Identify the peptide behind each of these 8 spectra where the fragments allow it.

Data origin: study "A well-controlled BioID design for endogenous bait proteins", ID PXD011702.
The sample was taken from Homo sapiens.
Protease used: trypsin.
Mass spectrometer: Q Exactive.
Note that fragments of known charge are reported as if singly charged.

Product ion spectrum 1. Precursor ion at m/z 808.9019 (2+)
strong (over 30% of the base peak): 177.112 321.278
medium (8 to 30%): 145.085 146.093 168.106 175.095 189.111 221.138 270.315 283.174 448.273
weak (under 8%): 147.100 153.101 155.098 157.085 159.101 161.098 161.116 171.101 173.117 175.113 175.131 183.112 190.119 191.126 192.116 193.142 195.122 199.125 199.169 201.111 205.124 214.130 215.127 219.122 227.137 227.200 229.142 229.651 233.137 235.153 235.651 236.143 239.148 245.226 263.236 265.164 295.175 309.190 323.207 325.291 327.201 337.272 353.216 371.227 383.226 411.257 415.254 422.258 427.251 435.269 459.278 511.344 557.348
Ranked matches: no reliable match

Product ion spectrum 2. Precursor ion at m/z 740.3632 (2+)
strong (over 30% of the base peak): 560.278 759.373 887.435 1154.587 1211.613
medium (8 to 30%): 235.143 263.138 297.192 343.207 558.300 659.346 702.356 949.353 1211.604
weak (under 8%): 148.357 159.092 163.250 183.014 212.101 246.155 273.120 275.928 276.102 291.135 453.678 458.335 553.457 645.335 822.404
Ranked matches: unidentified

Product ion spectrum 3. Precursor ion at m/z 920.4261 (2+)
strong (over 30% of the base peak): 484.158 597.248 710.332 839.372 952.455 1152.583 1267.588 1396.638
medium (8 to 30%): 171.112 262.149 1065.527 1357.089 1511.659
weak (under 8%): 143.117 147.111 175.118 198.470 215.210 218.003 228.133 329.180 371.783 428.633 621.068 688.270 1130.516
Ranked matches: no confident match

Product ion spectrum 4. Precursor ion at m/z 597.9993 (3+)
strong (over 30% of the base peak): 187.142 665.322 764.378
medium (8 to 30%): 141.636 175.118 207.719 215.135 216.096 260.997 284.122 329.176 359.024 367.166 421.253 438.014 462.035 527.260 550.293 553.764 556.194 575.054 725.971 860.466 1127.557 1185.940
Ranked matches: not identified

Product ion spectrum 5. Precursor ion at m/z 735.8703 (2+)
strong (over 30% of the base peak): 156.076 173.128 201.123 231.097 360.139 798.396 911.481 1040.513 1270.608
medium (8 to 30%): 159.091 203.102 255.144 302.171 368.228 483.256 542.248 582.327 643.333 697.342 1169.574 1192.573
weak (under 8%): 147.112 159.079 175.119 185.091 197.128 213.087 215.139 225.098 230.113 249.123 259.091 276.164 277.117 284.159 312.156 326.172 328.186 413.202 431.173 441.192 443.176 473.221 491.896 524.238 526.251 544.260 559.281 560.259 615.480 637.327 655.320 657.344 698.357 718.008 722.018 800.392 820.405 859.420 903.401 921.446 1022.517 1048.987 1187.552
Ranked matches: unknown

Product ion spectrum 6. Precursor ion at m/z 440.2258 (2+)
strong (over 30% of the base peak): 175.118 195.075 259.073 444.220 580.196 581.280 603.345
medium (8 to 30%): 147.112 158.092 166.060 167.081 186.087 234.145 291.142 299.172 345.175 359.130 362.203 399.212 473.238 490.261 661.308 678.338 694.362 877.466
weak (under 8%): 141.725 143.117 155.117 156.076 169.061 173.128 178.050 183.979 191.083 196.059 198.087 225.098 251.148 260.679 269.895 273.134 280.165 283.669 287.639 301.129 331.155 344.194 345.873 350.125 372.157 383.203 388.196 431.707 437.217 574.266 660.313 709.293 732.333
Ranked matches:
- NAIHPGDR (prob. 0.80)
Matched peaks:
* 158.09 = a2
* 169.06 = b2-NH3
* 175.12 = y1
* 186.09 = b2
* 291.14 = y5++
* 299.17 = b3
* 383.20 = y7++
* 431.71 = parent-NH3++
* 444.22 = y4
* 581.28 = y5
* 694.36 = y6

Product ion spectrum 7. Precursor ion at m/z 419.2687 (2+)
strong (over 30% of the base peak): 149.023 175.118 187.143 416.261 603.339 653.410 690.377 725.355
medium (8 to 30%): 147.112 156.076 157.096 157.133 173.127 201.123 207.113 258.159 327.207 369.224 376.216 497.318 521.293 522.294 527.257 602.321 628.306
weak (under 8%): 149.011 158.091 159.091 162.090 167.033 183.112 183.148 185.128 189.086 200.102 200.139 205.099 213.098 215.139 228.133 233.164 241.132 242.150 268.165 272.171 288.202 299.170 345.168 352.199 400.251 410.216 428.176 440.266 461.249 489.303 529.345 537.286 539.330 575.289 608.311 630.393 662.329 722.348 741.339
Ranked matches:
- AIGVKPPR (prob. 0.85)
Calculated monoisotopic mass: 836.5232 Da
Cleavages seen: 6 of 7
Matched peaks:
* 157.13 = a2
* 158.09 = y1-NH3
* 175.12 = y1
* 185.13 = b2
* 242.15 = b3
* 272.17 = y2
* 327.21 = y6++
* 352.20 = y3-NH3
* 369.22 = y3
* 497.32 = y4
* 653.41 = y6

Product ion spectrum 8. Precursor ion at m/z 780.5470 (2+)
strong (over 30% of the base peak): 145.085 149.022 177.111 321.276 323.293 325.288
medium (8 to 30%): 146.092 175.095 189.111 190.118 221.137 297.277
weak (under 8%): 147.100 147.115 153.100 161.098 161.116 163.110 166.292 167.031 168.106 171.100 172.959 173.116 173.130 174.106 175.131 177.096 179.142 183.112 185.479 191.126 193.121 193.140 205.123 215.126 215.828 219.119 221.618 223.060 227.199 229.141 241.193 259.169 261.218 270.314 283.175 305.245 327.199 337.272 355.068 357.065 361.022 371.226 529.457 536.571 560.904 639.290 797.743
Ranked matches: unassigned